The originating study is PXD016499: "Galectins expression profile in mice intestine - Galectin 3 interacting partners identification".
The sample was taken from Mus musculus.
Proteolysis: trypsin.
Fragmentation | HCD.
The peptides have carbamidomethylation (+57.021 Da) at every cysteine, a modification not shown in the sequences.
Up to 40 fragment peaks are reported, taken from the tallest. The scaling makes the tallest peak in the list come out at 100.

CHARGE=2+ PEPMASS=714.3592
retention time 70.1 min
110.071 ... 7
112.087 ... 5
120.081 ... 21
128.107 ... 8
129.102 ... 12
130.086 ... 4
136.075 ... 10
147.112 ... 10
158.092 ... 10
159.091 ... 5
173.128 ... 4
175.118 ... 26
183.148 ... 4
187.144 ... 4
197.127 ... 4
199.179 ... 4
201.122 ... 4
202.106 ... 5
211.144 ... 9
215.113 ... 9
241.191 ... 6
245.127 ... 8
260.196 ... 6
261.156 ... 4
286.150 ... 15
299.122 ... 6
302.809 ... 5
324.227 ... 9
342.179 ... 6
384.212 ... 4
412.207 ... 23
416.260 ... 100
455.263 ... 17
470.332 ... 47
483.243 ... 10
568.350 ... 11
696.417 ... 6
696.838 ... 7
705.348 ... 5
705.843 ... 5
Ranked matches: none found
Precursor neutral mass: 1426.704 Da